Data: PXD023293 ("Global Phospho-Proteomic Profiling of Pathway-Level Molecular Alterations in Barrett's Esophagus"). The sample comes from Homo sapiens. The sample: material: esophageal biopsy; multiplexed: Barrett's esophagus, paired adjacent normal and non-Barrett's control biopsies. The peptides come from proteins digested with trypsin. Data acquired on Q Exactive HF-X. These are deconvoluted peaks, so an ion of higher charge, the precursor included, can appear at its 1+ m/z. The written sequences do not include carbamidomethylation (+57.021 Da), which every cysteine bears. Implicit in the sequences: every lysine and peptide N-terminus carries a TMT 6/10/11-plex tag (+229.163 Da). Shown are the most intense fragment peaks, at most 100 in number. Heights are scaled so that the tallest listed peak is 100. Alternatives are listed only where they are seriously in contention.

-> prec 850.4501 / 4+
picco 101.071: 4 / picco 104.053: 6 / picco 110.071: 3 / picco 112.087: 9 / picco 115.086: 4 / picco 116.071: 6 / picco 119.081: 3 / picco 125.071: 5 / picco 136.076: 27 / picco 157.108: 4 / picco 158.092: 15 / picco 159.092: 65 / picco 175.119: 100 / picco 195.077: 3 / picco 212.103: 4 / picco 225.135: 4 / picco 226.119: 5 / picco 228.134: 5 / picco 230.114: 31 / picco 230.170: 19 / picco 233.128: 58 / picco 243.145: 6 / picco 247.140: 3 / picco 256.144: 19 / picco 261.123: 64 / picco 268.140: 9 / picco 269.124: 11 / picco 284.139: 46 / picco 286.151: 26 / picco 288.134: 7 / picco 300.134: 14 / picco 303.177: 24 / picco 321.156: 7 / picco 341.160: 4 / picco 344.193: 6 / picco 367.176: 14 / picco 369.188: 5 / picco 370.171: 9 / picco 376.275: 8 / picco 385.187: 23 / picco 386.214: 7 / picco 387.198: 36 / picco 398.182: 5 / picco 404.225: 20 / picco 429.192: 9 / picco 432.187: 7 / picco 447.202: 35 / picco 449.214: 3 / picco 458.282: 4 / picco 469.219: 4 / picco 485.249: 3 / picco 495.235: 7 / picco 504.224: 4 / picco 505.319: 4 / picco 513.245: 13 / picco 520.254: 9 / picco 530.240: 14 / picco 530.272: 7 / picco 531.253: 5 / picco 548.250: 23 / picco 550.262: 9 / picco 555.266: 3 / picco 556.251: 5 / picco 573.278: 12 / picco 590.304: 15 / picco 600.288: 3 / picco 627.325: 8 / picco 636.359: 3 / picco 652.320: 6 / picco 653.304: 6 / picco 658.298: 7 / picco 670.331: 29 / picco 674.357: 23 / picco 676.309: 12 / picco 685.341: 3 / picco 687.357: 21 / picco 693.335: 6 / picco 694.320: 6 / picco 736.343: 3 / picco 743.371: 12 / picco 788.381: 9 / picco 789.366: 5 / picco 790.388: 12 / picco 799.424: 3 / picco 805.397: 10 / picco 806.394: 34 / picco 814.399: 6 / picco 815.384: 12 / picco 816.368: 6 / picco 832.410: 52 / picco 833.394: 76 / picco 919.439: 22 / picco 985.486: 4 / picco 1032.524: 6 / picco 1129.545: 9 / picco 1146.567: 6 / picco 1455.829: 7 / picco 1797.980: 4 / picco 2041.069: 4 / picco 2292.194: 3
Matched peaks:
376.28 y1 +K
505.32 y2 +E
636.36 y3 +M
799.42 y4 +Y
985.49 y6 +GE
1455.83 y8 +KL
1797.98 y12
2041.07 y14 +NE
458.28 b2 +EV
674.36 b4 +TD
805.40 b5 +M
919.44 b6 +N
1032.52 b7 +L
1146.57 b8 +N
1129.55 b8-NH3
104.05 imm(M)
136.08 imm(Y)
230.17 whole tag
Top hit: EVTDMNLNVINEGGIDKLGEYMEK
Confidence: probable
Molecular formula: C139[13C]12H247N32[15N]3O48S2 | Calculated monoisotopic mass: 3397.7718 Da | Error: -0.1 ppm | Bonds covered: 14 of 23 | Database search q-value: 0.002 | Protein match: Protein Niban 2 (NIBAN2, Q96TA1) | Protein's organism: Homo sapiens | Neutral mass: 3397.771 Da | Order taken from the database: E1-V2, T3-D4, V9-I10, N11-E12, G13-D16, K17-L18, G19-E20